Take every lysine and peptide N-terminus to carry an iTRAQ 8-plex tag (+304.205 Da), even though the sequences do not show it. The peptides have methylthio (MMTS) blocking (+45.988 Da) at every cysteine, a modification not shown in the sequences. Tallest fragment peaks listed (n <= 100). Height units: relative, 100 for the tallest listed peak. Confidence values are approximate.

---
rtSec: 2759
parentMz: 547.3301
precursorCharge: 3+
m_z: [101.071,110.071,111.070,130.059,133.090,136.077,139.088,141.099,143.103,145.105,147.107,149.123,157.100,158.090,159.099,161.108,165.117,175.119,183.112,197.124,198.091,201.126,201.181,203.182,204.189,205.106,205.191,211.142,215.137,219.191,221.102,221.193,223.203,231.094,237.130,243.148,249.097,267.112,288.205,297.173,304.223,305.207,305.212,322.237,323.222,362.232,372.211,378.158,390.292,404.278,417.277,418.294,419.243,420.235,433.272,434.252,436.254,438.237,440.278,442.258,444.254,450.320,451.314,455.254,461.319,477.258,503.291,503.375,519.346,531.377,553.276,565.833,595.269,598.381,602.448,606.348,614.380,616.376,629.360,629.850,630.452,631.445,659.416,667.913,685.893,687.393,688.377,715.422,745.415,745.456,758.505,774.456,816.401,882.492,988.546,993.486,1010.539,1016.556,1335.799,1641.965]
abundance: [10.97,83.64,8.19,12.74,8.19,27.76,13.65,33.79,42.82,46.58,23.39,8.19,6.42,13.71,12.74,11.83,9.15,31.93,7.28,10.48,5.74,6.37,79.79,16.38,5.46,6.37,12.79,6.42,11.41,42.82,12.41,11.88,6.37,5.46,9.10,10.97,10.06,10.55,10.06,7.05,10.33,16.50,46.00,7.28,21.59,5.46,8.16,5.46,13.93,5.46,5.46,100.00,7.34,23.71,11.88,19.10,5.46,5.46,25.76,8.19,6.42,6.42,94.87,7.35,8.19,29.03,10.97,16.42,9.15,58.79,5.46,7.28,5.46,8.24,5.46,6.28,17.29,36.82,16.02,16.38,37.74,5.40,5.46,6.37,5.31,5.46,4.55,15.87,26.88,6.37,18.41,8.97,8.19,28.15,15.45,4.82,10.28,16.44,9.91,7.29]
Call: LLVQHEINTLR (0.99)
Modifications: only the fixed ones | Monoisotopic mass: 1638.9724 Da | Mass error: -2.4 ppm | Matched intensity: 32% | Bonds covered: 9 of 10 | Precursor neutral mass: 1638.968 Da | Residues whose order the peaks leave open: N8-T9
Assigned peaks: y_1 175.119, y_2 288.205, y_4 503.291, y_5 616.376, y_6 745.415, y_7 882.492, y_8 1010.539, b_1 418.294, b_2 531.377, b_3 630.452, b_4 758.505, y_1-NH3 158.090, y_4-H2O 2+ 243.148, a_3 602.448, immonium Q 101.071, immonium H 110.071, cleaved tag 305.212

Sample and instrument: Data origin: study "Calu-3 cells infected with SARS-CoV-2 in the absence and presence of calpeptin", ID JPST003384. Sample organism: Homo sapiens. The study examines how the proteome of the human lung adenocarcinoma cell line Calu-3 changes on SARS-CoV-2 infection. Infection was done with and without calpeptin, a cysteine protease inhibitor that acts on the viral protease Mpro and on host cathepsin L and calpain. Each sample was fractionated, apparently by cation exchange, and the fractions were analysed by LC-MS/MS. Experimental condition: strain: Calu-3; material: cells. Proteins were proteolysed with trypsin. Instrument = TripleTOF 5600.